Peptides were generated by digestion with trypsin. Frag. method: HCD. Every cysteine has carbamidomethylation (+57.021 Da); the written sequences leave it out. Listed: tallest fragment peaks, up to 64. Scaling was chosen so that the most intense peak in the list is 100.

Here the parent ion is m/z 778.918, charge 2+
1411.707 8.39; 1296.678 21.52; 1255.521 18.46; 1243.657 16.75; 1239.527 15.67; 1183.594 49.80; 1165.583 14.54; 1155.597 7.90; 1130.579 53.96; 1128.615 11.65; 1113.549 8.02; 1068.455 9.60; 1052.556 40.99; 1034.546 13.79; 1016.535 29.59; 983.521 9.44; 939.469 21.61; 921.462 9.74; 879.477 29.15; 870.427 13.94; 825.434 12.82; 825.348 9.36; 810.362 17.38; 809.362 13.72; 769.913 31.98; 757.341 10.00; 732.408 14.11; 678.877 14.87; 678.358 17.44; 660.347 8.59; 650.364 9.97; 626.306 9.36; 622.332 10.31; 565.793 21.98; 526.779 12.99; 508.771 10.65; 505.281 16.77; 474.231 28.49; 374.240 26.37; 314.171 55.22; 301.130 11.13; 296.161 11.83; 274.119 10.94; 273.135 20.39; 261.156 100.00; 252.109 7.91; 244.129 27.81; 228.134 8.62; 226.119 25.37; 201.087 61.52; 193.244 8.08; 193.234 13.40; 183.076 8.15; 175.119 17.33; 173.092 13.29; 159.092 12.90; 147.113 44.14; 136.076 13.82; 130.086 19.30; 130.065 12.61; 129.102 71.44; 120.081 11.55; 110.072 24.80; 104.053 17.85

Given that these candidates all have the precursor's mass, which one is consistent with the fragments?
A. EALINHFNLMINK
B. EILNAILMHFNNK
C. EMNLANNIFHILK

Answer A: EALINHFNLMINK.

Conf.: 99%
Labelled peaks: [(104.053, "imm M"), (110.072, "imm H"), (120.081, "imm F"), (129.102, "y_1-18"), (130.086, "y_1-17"), (147.113, "y_1"), (173.092, "a_2"), (183.076, "b_2-18"), (201.087, "b_2"), (228.134, "internal IN"), (244.129, "y_2-17"), (252.109, "internal NH"), (261.156, "y_2"), (296.161, "b_3-18"), (314.171, "b_3"), (374.240, "y_3"), (505.281, "y_4"), (508.771, "y_8^2+"), (526.779, "b_9^2+"), (565.793, "y_9^2+"), (622.332, "y_10^2+"), (650.364, "a_6"), (660.347, "b_6-18"), (678.358, "b_6"), (678.877, "y_11^2+"), (732.408, "y_6"), (769.913, "prec-18^2+"), (825.434, "b_7"), (879.477, "y_7"), (921.462, "b_8-18"), (939.469, "b_8"), (1016.535, "y_8"), (1034.546, "b_9-18"), (1052.556, "b_9"), (1113.549, "y_9-17"), (1130.579, "y_9"), (1155.597, "a_10"), (1165.583, "b_10-18"), (1183.594, "b_10"), (1243.657, "y_10"), (1296.678, "b_11")]